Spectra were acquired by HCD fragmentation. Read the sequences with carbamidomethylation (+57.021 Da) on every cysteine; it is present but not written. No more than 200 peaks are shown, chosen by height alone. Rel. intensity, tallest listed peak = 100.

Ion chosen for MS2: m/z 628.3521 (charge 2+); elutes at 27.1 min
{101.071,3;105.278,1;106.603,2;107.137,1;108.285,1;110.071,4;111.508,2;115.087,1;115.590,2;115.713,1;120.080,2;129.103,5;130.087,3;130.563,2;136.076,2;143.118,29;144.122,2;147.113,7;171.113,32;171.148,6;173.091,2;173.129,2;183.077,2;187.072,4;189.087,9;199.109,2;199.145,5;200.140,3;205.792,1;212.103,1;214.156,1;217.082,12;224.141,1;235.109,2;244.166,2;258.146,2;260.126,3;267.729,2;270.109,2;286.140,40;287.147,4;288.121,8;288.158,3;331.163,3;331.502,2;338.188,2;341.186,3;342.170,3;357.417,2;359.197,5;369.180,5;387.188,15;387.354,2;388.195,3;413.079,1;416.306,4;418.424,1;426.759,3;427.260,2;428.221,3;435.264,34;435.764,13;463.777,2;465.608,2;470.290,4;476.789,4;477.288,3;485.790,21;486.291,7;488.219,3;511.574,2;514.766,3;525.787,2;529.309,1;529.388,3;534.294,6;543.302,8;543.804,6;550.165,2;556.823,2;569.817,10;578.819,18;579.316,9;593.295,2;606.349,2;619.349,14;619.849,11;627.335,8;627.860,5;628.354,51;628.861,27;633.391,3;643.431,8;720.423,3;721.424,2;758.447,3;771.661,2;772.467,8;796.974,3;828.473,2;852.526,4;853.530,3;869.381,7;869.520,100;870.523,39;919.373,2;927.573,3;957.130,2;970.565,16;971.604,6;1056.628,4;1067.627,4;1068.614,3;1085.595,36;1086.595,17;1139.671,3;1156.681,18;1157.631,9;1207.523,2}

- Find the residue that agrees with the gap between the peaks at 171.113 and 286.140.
  The spacing of 115.027 matches aspartate (D), whose residue mass is 115.027.

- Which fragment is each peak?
  147.113 = y_1+, 643.431 = y_5+, 772.467 = y_6+, 869.520 = y_7+, 435.264 = y_7++, 970.565 = y_8+, 485.790 = y_8++, 1085.595 = y_9+, 543.302 = y_9++, 578.819 = y_10++, 171.113 = b_2+, 286.140 = b_3+, 387.188 = b_4+, 129.103 = y_1-H2O+, 130.087 = y_1-NH3+, 534.294 = y_9-H2O++, 569.817 = y_10-H2O++, 369.180 = b_4-H2O+, 143.118 = a_2+, 258.146 = a_3+, 619.349 = precursor-H2O++, 628.354 = precursor++, 187.072 = internal AD, 189.087 = internal DT-CO, 199.109 = internal TP, 217.082 = internal DT, 270.109 = internal ADT-H2O, 288.121 = internal ADT, 144.122 = a_2+ isotope, 388.195 = b_4+ isotope, 435.764 = y_7++ isotope, 486.291 = y_8++ isotope, 543.804 = y_9++ isotope, 579.316 = y_10++ isotope, 619.849 = precursor-H2O++ isotope, 628.861 = precursor++ isotope, 870.523 = y_7+ isotope, 1086.595 = y_9+ isotope

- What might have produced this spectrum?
  VADTPENLRLK, probability 0.99

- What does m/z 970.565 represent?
  Peak at m/z 970.565, assigned y_8+: the last 8 residues (TPENLRLK), charge 1+.

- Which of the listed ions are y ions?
  y1, y5, y6, y7, y8, y9 and y10.